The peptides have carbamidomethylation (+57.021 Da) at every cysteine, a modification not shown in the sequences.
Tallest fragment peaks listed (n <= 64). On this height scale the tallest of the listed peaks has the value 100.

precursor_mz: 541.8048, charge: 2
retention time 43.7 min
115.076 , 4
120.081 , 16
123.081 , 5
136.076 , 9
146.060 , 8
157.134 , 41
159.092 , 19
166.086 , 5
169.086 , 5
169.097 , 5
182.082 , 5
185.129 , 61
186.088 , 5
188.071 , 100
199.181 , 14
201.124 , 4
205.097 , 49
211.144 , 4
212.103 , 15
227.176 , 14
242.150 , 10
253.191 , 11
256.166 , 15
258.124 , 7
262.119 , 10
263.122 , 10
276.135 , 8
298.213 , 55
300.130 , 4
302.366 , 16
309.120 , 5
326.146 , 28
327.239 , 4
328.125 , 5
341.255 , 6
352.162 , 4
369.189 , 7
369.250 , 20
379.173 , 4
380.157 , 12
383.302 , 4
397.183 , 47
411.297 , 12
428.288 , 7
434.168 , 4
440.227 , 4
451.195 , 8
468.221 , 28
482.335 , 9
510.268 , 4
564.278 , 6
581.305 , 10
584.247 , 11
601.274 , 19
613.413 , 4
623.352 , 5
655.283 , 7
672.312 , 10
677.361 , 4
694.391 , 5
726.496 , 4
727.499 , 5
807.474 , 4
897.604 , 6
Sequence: ALIIAPNNAW [confident]
Modifications: none; Molecular formula: C51H79N13O13; Monoisotopic mass: 1081.5920 Da; Error: +2.8 ppm; Intensity explained: 46%; Bond coverage: 6 of 9; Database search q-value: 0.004; Neutral mass: 1081.595 Da; Specificity: one end was not made by the enzyme; Order taken from the database: A1-L2, P6-N8
Marked peaks: a2 at 157.134, W immonium at 159.092, b2 at 185.129, y1 at 205.097, y2-18 at 258.124, y2 at 276.135, b3 at 298.213, NNA internal at 300.130, PNN internal at 326.146, a4 at 383.302, APNN internal at 397.183, b4 at 411.297, b5 at 482.335, y5-17 at 584.247, y5 at 601.274, y6-17 at 655.283, y6 at 672.312, b8 at 807.474

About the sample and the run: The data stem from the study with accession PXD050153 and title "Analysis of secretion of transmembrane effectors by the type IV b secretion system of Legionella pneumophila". Biological source: Legionella pneumophila. Protein digestion was performed with trypsin. The peptide ions were fragmented by HCD; the mass spectrometer was Q Exactive.